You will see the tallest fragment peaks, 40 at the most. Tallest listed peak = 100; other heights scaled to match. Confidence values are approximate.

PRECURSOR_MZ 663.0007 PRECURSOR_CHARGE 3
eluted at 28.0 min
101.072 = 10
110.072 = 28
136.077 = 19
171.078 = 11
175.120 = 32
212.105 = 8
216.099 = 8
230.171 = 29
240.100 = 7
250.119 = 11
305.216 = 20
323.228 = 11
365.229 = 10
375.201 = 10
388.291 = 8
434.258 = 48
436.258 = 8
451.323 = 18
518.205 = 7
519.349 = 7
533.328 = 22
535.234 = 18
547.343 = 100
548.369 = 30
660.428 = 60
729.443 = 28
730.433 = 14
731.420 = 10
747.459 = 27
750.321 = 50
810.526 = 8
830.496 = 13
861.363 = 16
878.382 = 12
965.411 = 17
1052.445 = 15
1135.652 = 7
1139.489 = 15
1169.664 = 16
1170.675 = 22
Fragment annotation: y1 +R (175.120), y3 +AE (375.201), y4 +C(+57.02) (535.234), y6 +SQ (750.321), y7 +Q (878.382), y8 +S (965.411), y9 +S (1052.445), y10 +S (1139.489), b1 +(+304.21)-E (434.258), b2 +L (547.343), b3 +L (660.428), b4 +S (747.459), y4-NH3 (518.205), y7-NH3 (861.363), b4-H2O (729.443), b5-H2O (830.496), a2 (519.349), int SQ (216.099), immonium Q (101.072), tag ion (305.216)
Sequences that fit:
- (+304.21)-ELLSTSSSQSQC(+57.02)AER	high, 99%
Modified residues: a TMTpro tag on the N-terminus and carbamidomethylation on C12
Formula: C73[13C]7H136N22[15N]2O32S
Monoisotopic mass: 1985.9649 Da
Explained intensity: 63%
Bonds covered: 12 of 14
Organism: Mus musculus
Order not fixed by the main ion series: S10-Q11, A13-E14

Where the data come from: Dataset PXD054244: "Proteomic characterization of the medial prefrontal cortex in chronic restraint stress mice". Origin (species): Mus musculus. Sample conditions: material: medial prefrontal cortex. The protein sample was treated with trypsin for digestion. Recorded on Orbitrap Fusion Lumos.